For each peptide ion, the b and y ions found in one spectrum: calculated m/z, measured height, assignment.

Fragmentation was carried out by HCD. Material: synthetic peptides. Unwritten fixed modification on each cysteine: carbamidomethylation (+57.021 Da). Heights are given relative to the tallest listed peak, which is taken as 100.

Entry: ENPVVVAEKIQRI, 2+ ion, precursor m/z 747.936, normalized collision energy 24
244.093 13 b2
341.146 3 b3
440.214 26 b4
539.282 34 b5
626.393 100 y11++
638.351 33 b6
682.388 5 b12++
857.520 84 y7
956.589 71 y8
1055.657 48 y9
1154.726 4 y10
1251.778 21 y11

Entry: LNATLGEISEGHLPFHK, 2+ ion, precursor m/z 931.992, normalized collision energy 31
147.113 7 y1
228.134 46 b2
284.172 28 y2
299.171 21 b3
400.219 16 b4
431.240 11 y3
513.303 8 b5
528.293 100 y4
641.377 17 y5
732.386 13 y13++
818.428 10 y15++
835.457 29 y7
964.500 10 y8
1051.532 40 y9
1164.616 34 y10
1222.606 15 b12
1293.659 16 y11
1335.690 14 b13
1350.680 68 y12
1463.764 19 y13

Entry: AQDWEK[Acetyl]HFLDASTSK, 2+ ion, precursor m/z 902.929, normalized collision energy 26
147.113 21 y1
200.103 25 b2
234.145 37 y2
315.130 32 b3
335.193 27 y3
422.225 40 y4
493.262 90 y5
501.209 9 b4
608.289 42 y6
630.252 9 b5
652.828 7 y11++
721.373 41 y7
745.867 81 y12++
800.357 17 b6
803.381 88 y13++
867.410 11 y14++
868.441 63 y8
937.416 49 b7
1005.500 100 y9
1084.485 30 b8
1175.605 70 y10
1197.569 33 b9
1304.648 45 y11
1312.596 63 b10
1383.633 25 b11
1470.665 8 b12
1490.727 11 y12
1605.754 25 y13

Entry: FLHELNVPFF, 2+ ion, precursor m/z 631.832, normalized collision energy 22
166.086 19 y1
313.155 8 y2
410.207 78 y3
427.232 5 b7++
475.758 36 b8++
509.276 4 y4
527.261 1 b4
549.293 14 b9++
623.319 4 y5
640.345 3 b5
754.388 8 b6
853.457 100 b7
950.509 5 b8
1097.578 14 b9

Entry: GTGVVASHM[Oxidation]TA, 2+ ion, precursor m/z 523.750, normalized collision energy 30
159.076 47 b2
191.103 6 y2
216.098 92 b3
315.166 62 b4
338.138 10 y3
366.671 9 y7++
414.235 16 b5
475.197 24 y4
562.229 28 y5
633.266 67 y6
732.334 100 y7
831.403 10 y8
888.424 23 y9

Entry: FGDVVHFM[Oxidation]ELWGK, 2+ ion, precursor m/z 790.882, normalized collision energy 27
147.113 33 y1
204.134 89 y2
320.124 67 b3
390.214 67 y3
419.193 56 b4
503.298 22 y4
518.261 11 b5
532.255 56 y8++
581.789 33 y9++
631.324 22 y10++
655.320 56 b6
688.837 11 y11++
717.348 22 y12++
717.829 33 b12++
779.376 11 y6
802.388 33 b7
926.444 56 y7
1063.503 100 y8
1078.466 22 b9
1162.571 33 y9
1191.550 100 b10
1377.630 22 b11

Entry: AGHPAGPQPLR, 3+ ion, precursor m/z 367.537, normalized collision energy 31
175.119 29 y1
193.132 7 y3++
246.122 2 b6++
266.125 27 b3
288.203 8 y2
294.648 5 b7++
305.687 2 y5++
363.178 6 b4
385.256 100 y3
434.215 5 b5
491.236 79 b6
513.314 4 y4
588.289 4 b7
667.389 1 y6